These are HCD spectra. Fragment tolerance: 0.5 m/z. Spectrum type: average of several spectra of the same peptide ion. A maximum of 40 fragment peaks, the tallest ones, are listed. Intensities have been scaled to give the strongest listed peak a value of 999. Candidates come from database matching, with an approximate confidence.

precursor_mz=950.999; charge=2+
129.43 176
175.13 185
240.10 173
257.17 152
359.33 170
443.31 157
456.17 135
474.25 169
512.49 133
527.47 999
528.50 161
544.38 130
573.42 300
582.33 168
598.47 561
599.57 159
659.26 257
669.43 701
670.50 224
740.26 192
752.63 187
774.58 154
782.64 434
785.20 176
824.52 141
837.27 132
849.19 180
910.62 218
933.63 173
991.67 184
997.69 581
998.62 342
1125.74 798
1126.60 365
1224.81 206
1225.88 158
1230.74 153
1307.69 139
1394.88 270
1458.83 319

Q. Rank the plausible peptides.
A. SVQQSM(ox)VQSQIAAPAALR (near certain, 99%)

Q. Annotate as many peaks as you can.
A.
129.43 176 ?
175.13 185 y1
240.10 173 ?
257.17 152 ?
359.33 170 y3
443.31 157 b4
456.17 135 y9^2
474.25 169 ?
512.49 133 ?
527.47 999 y5
528.50 161 y5 M+1
544.38 130 ?
573.42 300 ?
582.33 168 ?
598.47 561 y6
599.57 159 y6 M+1
659.26 257 b6-H2O
669.43 701 y7
670.50 224 y7 M+1
740.26 192 ?
752.63 187 ?
774.58 154 ?
782.64 434 y8
785.20 176 y15-H2O^2
824.52 141 ?
837.27 132 ?
849.19 180 y16-H2O^2
910.62 218 y9
933.63 173 ?
991.67 184 b9
997.69 581 y10
998.62 342 y10 M+1
1125.74 798 y11
1126.60 365 y11 M+1
1224.81 206 y12
1225.88 158 y12 M+1
1230.74 153 ?
1307.69 139 ?
1394.88 270 ?
1458.83 319 y14

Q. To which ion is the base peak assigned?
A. Ion: y5. m/z: 527.47. Corresponds to the last 5 residues (PAALR), charge 1+.

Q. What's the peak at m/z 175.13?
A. The ion observed at m/z 175.13 is y1. It represents the last residue (R), charge 1+.

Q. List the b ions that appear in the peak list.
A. b4 and b9.

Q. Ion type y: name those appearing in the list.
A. y1, y3, y5, y6, y7, y8, y9, y10, y11, y12 and y14.